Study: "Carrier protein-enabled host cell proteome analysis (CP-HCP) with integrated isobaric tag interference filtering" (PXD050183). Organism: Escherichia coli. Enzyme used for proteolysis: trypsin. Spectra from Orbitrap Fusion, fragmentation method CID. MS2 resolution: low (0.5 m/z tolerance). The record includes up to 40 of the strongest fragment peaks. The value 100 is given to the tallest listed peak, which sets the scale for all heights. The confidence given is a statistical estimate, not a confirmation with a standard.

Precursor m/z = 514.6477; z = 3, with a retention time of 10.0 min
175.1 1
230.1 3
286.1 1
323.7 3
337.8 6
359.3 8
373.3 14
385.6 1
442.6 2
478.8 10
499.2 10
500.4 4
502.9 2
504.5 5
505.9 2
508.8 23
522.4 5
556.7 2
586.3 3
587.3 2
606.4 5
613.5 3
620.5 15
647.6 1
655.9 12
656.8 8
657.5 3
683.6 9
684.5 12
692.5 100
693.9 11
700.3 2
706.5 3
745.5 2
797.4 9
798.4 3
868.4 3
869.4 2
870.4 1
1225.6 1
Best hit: [+229.1629]-SK[+229.1629]APNSPVAGR
Match probability: 0.99
Chemical formula: C61[13C]8H118N18[15N]2O19 | Calculated mass: 1540.9091 Da | Precursor error: +7.9 ppm | Intensity explained: 45% | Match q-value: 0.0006 | Protein match: Phosphate acetyltransferase (pta, P0A9M8) | Species: Escherichia coli
Ion assignments:
175.1	y1
499.2	y5
586.3	y6
700.3	y7
797.4	y8
868.4	y9
1225.6	y10
613.5	y10++
337.8	b2++
745.5	b3
373.3	b3++
478.8	b5++
522.4	b6++
620.5	b8++
655.9	b9++
684.5	b10++
657.5	b2-NH3
508.8	precursor-H2O+++
587.3	y6 13C
798.4	y8 13C
869.4	y9 13C